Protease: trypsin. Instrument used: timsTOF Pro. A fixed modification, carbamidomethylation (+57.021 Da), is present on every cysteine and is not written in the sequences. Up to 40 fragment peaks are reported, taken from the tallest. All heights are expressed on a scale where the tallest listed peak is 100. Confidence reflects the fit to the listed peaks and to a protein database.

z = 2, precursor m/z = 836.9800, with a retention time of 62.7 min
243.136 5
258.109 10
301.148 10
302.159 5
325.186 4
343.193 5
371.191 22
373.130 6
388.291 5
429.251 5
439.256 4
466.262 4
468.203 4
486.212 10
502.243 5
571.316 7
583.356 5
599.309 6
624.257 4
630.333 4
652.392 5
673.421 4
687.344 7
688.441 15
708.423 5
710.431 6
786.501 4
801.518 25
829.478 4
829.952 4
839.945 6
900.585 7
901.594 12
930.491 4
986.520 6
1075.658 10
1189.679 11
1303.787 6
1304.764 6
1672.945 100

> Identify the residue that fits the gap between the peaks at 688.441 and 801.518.
The spacing comes out at 113.077. That corresponds to leucine or isoleucine (L/I), residue mass 113.084.

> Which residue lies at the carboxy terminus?
It is lysine (K).

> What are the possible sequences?
AGEIIDSSVLSVNKLK
Posterior probability: 99%

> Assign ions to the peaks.
388.291: y3+
688.441: y6+
801.518: y7+
900.585: y8+
1189.679: y11+
708.423: y13++
258.109: b3+
371.191: b4+
599.309: b6+
466.262: b5-H2O+
1672.945: precursor+
301.148: SVN internal

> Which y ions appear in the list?
y3, y6, y7, y8, y11 and y13.